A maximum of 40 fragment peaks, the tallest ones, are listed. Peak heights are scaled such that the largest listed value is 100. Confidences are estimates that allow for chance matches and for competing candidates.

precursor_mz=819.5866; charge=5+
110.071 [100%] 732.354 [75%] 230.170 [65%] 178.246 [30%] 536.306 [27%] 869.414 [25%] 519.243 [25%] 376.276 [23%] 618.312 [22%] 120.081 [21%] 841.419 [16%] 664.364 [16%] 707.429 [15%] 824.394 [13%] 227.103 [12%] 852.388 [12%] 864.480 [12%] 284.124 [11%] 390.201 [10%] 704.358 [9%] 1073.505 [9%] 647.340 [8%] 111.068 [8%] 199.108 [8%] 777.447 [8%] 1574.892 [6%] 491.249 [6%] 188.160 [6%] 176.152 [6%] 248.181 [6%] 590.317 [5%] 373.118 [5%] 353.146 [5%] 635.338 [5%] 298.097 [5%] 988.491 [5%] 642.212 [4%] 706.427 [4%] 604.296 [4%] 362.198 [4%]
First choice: [TMT6plex]-C[Carbamidomethyl]EVNHFGFGPEGC[Carbamidomethyl]K[TMT6plex]PC[Carbamidomethyl]DC[Carbamidomethyl]HPEGSLSLQC[Carbamidomethyl]K[TMT6plex]
Certainty: probable
Not ruled out: none
Modifications: a TMT 6/10/11-plex tag on the N-terminus, carbamidomethylation on C1, carbamidomethylation on C13, a TMT 6/10/11-plex tag on K14, carbamidomethylation on C16, carbamidomethylation on C18, carbamidomethylation on C28 and a TMT 6/10/11-plex tag on K29 | Theoretical neutral mass: 4092.8982 Da | Error: -0.4 ppm | Matched intensity: 82% | Backbone bonds with an ion: 11 of 28 | Organism: Homo sapiens | Measured neutral mass: 4092.897 Da | Residues the ladder does not order: F6-G7, F8-L24
Assignments:
376.276 y1
536.306 y2
664.364 y3
777.447 y4
864.480 y5
390.201 b1
519.243 b2
618.312 b3
732.354 b4
869.414 b5
1073.505 b7
647.340 y3-NH3
852.388 b5-NH3
491.249 a2
590.317 a3
704.358 a4
841.419 a5
199.108 int. PE-CO
227.103 int. PE
284.124 int. GPE
298.097 int. C[Carbamidomethyl]H
373.118 int. PC[Carbamidomethyl]D
110.071 Imm-H
120.081 Imm-F
230.170 tag ion

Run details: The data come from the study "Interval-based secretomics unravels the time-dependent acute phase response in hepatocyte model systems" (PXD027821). The origin of the sample is Homo sapiens. Sample details: material: secretome (cell culture supernatant). Cleavage enzyme: trypsin. The experiment used Q Exactive as its mass spectrometer.